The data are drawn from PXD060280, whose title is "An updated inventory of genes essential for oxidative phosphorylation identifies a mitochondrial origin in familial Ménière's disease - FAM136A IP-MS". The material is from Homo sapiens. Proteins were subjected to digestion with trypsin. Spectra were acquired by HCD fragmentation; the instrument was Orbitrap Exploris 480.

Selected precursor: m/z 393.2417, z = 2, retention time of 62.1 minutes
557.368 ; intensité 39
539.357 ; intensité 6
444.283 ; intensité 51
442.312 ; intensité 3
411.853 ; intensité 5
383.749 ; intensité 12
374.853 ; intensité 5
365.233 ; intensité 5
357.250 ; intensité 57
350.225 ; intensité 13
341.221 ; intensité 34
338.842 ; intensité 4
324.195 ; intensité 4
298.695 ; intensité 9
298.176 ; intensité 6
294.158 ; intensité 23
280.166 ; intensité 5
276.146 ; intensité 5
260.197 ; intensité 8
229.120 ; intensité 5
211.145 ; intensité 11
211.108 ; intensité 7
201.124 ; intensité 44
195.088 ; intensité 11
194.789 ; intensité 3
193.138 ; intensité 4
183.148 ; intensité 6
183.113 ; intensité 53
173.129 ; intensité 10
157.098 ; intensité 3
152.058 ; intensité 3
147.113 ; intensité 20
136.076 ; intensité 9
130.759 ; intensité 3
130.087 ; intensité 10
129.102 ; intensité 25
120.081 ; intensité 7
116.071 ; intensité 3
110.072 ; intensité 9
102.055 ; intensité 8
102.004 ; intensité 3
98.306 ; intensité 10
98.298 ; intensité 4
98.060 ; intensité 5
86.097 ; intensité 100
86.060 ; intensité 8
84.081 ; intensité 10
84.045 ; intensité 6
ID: EVLSPLK - probable, 90%
Modified residues: none
Calculated mass: 784.4695 Da
Error: -0.8 ppm
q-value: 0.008
Marked peaks: 147.11 y1 | 260.20 y2 | 357.25 y3 | 444.28 y4 | 557.37 y5 | 229.12 b2 | 129.10 y1-H2O | 130.09 y1-NH3 | 539.36 y5-H2O | 211.11 b2-H2O | 324.20 b3-H2O | 102.06 a1 | 201.12 a2 | 183.15 int(PL-CO) | 211.15 int(PL) | 280.17 int(LSP-H2O) | 298.18 int(LSP) | 84.05 Imm-E-H2O | 84.08 Imm-K-NH3 | 86.10 Imm-L/I